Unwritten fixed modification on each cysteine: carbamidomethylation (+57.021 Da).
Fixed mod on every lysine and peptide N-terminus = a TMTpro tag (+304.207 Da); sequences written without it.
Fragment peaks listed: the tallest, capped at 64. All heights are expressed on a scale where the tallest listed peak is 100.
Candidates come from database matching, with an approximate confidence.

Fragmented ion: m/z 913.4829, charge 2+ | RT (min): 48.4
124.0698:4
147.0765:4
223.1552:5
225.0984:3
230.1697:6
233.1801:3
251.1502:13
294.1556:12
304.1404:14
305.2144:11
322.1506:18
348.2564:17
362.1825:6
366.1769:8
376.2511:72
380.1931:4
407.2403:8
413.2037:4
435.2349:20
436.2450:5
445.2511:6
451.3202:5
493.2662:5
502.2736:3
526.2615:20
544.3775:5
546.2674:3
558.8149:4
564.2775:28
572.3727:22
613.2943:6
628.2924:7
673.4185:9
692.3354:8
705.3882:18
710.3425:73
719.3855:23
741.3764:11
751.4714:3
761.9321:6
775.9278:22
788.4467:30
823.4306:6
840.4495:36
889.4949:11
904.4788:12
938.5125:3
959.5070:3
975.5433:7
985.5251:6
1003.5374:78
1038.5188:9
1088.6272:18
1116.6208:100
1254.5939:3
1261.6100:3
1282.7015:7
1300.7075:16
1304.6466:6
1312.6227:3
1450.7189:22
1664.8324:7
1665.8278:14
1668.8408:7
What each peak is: 147.0765 = y1 +Q, 526.2615 = y4 +HLE, 613.2943 = y5 +S, 710.3425 = y6 +P, 823.4306 = y7 +I, 1038.5188 = y9 +TN, 1254.5939 = y11 +TD, 1450.7189 = y13 +PV, 376.2511 = b1 +A, 572.3727 = b3 +PV, 673.4185 = b4 +T, 788.4467 = b5 +D, 889.4949 = b6 +T, 1003.5374 = b7 +N, 1116.6208 = b8 +I, 1300.7075 = b10 +PS, 719.3855 = b11(2+) +H, 775.9278 = b12(2+) +L, 840.4495 = b13(2+) +E, 692.3354 = y6-H2O, 985.5251 = b7-H2O, 1282.7015 = b10-H2O, 348.2564 = a1, 544.3775 = a3, 975.5433 = a7, 1088.6272 = a8, 904.4788 = precursor-H2O(2+), 223.1552 = int HL-CO, 225.0984 = int SH, 251.1502 = int HL, 304.1404 = int PSH-H2O, 322.1506 = int PSH, 362.1825 = int HLE-H2O, 380.1931 = int HLE, 413.2037 = int PVTD, 435.2349 = int IPSH, 564.2775 = int PSHLE, 628.2924 = int PVTDTN, 305.2144 = intact tag
Match: APVTDTNIPSHLEQ - 99%
Elemental formula: C73[13C]7H129N19[15N]2O27
Calculated monoisotopic mass: 1824.9542 Da
Matched intensity: 83%
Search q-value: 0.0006
Specificity: one end was not made by the enzyme

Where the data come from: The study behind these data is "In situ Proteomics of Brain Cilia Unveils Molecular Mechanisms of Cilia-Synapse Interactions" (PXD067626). The sample was taken from Mus musculus. Conditions of this sample: extract: streptavidin-enriched biotinylated proteins; fraction: fraction 3. The digesting enzyme was trypsin. Fragmentation type: HCD.